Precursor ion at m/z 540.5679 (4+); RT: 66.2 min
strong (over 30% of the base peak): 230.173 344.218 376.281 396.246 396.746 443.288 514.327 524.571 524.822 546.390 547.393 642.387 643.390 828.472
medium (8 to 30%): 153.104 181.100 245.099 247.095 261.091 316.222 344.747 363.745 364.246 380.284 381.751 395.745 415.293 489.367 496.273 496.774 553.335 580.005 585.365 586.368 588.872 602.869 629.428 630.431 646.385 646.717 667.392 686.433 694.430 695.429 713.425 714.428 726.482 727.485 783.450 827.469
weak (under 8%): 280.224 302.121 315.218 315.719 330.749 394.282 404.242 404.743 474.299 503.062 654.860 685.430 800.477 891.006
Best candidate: (+229.16)-K(+229.16)TVC(+57.02)TGVEM(+15.99)FRK(+229.16) (probable)
Mods: a TMT 6/10/11-plex tag on the N-terminus, a TMT 6/10/11-plex tag on K1, carbamidomethylation on C4, oxidation on M9 and a TMT 6/10/11-plex tag on K12
Chemical formula: C86[13C]12H166N21[15N]3O25S2
Mass error: +9.9 ppm
Share of listed intensity explained: 25%
Bonds covered: 8 of 11
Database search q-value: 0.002
Protein match: Elongation factor Tu (tuf, B8G1W4)
Species: Desulfitobacterium hafniense
Precursor neutral mass: 2158.242 Da
Fragment ions:
- 376.281: y1
- 344.747: b2^2+
- 394.282: b3^2+
- 474.299: b4^2+
- 524.822: b5^2+
- 553.335: b6^2+
- 602.869: b7^2+
- 667.392: b8^2+
- 524.571: precursor-CH4SO^4+
- 230.173: tag ion

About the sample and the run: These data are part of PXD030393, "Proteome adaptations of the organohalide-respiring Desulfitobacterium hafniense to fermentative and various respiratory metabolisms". This sample is of Desulfitobacterium hafniense DCB-2 origin. Conditions of this sample: strain: DCB-2; material: cells; extract: OFF-Gel peptide fraction; fraction: 12. Protein cleavage by trypsin. How were the spectra acquired? On Orbitrap Fusion Lumos, using HCD.